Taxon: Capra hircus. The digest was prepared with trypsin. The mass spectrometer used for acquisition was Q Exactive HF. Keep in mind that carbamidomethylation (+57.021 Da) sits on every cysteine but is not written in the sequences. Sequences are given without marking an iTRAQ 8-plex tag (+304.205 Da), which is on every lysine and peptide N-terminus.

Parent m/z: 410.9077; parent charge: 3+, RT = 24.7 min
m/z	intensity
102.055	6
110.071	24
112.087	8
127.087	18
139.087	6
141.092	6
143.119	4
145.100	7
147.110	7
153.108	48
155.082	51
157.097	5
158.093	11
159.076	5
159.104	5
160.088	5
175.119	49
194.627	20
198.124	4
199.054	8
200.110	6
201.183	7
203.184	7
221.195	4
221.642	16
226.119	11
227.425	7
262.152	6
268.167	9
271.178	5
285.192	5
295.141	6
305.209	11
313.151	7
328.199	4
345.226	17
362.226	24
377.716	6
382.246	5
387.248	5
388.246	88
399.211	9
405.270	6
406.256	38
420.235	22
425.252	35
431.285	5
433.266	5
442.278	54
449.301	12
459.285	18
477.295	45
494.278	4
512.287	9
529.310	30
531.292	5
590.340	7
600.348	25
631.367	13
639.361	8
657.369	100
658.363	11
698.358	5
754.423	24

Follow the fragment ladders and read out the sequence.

Charge 3+ and m/z 410.9077 put the neutral mass of the precursor at 1229.701 Da.

y ladder as read from the C-terminus, with water plus a proton (19.018) as the base:
y1 175.119: +156.101 = R
y3 345.226: +170.107 = possibly A + V, or G + L/I
y4 442.278: +97.052 = P
y5 529.310: +87.032 = S
y6 600.348: +71.038 = A
y7 657.369: +57.021 = G
y8 754.423: +97.054 = P
What is left from the last y ion to MH+: 476.29 = possibly A + T, after taking off the terminal +304.21

From a start of one proton (1.007), the b ions read from the N-terminal end:
b1 406.256: +405.249 = T with the terminal +304.21
b2 477.295: +71.039 = A
b4 631.367: +154.072 = possibly G + P

These steps get as far as TAPGASP{170.107}R, leaving the gaps open.

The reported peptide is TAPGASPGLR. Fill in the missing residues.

Gap 170.107 -> GL (170.106)
Whole peptide: calculated 1229.703 Da, measured 1229.701.

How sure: 0.99
Interpreted peaks:
| m/z | ion |
|---|---|
| 112.087 | Imm-R-NH3 |
| 127.087 | internal PG-CO |
| 155.082 | internal PG |
| 158.093 | y1-NH3 |
| 159.076 | internal AS |
| 175.119 | y1 |
| 221.642 | y4 2+ |
| 226.119 | internal APG |
| 268.167 | internal PGL |
| 271.178 | y2-NH3 |
| 313.151 | internal PGAS |
| 328.199 | y3-NH3 |
| 345.226 | y3 |
| 377.716 | y8 2+ |
| 406.256 | b1 |
| 425.252 | y4-NH3 |
| 442.278 | y4 |
| 449.301 | a2 |
| 459.285 | b2-H2O |
| 477.295 | b2 |
| 512.287 | y5-NH3 |
| 529.310 | y5 |
| 600.348 | y6 |
| 631.367 | b4 |
| 639.361 | y7-H2O |
| 657.369 | y7 |
| 754.423 | y8 |